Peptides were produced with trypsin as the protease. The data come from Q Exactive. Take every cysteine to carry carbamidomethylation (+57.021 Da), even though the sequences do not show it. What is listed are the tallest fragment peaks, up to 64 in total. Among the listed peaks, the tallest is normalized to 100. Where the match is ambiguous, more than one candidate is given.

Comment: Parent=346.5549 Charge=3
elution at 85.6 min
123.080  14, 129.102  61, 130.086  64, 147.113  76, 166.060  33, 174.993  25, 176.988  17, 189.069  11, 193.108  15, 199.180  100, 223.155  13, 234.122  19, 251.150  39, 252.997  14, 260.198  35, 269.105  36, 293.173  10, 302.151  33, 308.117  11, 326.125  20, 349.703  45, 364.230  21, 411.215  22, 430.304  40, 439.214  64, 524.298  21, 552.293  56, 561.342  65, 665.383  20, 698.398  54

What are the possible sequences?
LLIHMGLLK (confidence 0.99)

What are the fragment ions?
y(1) (147.113) | y(2) (260.198) | y(4) (430.304) | y(5) (561.342) | y(6) (698.398) | y(6)++ (349.703) | b(6) (665.383) | y(1)-H2O (129.102) | y(1)-NH3 (130.086) | a(2) (199.180) | int MG (189.069) | int IH-CO (223.155) | int IH (251.150) | int HM (269.105) | int MGL (302.151) | int HMG (326.125) | int IHMG (439.214)

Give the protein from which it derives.
Ran GTPase-activating protein 1 (Rangap1, A0A0G2K5R3), residues 563 to 571.

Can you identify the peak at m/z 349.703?
The peak at m/z 349.703 comes from y(6)++, that is, the last 6 residues (HMGLLK), charge 2+.

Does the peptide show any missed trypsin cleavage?
None were missed.

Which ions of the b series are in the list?
b6.